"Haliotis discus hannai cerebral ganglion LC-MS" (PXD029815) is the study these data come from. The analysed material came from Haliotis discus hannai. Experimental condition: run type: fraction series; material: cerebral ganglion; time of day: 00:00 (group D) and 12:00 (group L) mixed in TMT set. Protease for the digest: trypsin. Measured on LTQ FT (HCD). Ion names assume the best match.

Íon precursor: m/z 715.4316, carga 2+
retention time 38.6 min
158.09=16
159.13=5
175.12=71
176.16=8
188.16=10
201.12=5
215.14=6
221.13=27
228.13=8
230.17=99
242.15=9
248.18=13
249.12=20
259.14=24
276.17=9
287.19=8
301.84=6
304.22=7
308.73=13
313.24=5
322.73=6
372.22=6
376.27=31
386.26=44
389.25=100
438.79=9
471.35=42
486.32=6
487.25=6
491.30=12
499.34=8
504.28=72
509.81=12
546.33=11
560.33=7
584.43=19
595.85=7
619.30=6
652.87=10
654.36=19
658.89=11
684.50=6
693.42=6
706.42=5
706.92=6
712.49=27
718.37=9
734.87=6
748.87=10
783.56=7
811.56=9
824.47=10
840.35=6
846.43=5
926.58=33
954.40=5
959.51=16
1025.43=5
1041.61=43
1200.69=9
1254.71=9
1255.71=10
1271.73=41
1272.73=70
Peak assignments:
y_1 +R	175.12
y_2 +T	276.17
y_3 +L	389.25
y_4 +D	504.28
y_5 +D	619.30
y_6 +V	718.37
y_7 +Q	846.43
y_8 +L	959.51
y_9^2 +K(+229.16)	658.89
b_2 +LK(+229.16)	471.35
b_3 +L	584.43
b_4 +Q	712.49
b_5 +V	811.56
b_6 +D	926.58
b_7 +D	1041.61
y_1-NH3	158.09
y_2-NH3	259.14
y_3-NH3	372.22
y_4-NH3	487.25
a_4	684.50
a_5	783.56
parent-H2O^2	706.42
parent-NH3^2	706.92
LT internal	215.14
QV internal	228.13
LQ internal	242.15
cleaved tag	230.17
Possible identities:
#1 LK(+229.16)LQVDDLTR - 99%
Cleavages seen: 9 of 9
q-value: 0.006